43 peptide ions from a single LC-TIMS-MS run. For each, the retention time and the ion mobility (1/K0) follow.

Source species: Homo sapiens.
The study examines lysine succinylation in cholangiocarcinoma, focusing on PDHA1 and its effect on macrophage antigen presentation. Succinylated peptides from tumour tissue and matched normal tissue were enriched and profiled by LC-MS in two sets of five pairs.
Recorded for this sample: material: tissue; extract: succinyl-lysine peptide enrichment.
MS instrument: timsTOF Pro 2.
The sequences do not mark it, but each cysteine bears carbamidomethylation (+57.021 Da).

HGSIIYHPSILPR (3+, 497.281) RT 27.4 min; 1/K0 = 0.840
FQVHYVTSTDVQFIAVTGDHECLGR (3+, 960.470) RT 44.8 min; 1/K0 = 1.163
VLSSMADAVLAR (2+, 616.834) RT 39.1 min; 1/K0 = 0.945
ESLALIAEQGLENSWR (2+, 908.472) RT 54.9 min; 1/K0 = 1.128
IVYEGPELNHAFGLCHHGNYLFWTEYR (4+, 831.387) RT 48.5 min; 1/K0 = 1.002
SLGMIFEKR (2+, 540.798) RT 29.7 min; 1/K0 = 0.909
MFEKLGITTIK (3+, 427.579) RT 35.5 min; 1/K0 = 0.795
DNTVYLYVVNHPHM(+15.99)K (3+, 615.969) RT 28.2 min; 1/K0 = 0.880
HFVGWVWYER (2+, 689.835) RT 43.7 min; 1/K0 = 0.997
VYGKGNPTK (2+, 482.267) RT 10.0 min; 1/K0 = 0.837
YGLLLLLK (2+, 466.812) RT 54.9 min; 1/K0 = 0.848
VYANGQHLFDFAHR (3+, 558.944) RT 31.1 min; 1/K0 = 0.864
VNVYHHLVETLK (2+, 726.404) RT 24.4 min; 1/K0 = 1.064
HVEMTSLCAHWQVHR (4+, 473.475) RT 23.9 min; 1/K0 = 0.790
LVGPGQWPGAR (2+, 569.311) RT 30.5 min; 1/K0 = 0.867
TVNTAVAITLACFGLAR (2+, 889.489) RT 58.4 min; 1/K0 = 1.143
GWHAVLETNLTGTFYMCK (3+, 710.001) RT 48.4 min; 1/K0 = 0.905
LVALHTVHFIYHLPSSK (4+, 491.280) RT 35.9 min; 1/K0 = 0.845
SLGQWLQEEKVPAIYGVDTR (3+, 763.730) RT 50.5 min; 1/K0 = 0.929
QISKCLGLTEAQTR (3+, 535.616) RT 19.1 min; 1/K0 = 0.818
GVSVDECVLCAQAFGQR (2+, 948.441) RT 42.2 min; 1/K0 = 1.145
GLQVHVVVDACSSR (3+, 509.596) RT 25.3 min; 1/K0 = 0.823
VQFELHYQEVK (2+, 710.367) RT 29.5 min; 1/K0 = 1.031
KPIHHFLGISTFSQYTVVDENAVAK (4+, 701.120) RT 39.6 min; 1/K0 = 0.887
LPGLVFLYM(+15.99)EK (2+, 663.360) RT 53.3 min; 1/K0 = 0.991
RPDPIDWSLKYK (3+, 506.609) RT 30.6 min; 1/K0 = 0.835
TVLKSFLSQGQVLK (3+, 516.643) RT 38.3 min; 1/K0 = 0.858
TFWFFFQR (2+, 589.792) RT 59.0 min; 1/K0 = 0.914
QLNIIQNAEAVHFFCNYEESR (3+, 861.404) RT 51.3 min; 1/K0 = 1.003
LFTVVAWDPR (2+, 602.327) RT 50.3 min; 1/K0 = 0.950
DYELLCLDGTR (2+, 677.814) RT 44.7 min; 1/K0 = 0.967
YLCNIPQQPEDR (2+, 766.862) RT 23.1 min; 1/K0 = 1.017
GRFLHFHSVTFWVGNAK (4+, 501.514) RT 37.0 min; 1/K0 = 0.820
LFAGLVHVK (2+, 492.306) RT 31.8 min; 1/K0 = 0.899
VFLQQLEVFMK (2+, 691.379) RT 57.2 min; 1/K0 = 1.038
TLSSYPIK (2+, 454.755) RT 19.8 min; 1/K0 = 0.813
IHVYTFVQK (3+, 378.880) RT 24.8 min; 1/K0 = 0.769
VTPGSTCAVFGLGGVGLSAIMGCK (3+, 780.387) RT 58.5 min; 1/K0 = 1.072
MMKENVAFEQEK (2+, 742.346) RT 16.7 min; 1/K0 = 1.022
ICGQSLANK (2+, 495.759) RT 9.3 min; 1/K0 = 0.835
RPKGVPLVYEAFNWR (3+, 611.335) RT 43.8 min; 1/K0 = 0.867
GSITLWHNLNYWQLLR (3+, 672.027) RT 55.5 min; 1/K0 = 0.923
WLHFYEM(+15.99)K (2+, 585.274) RT 29.5 min; 1/K0 = 0.921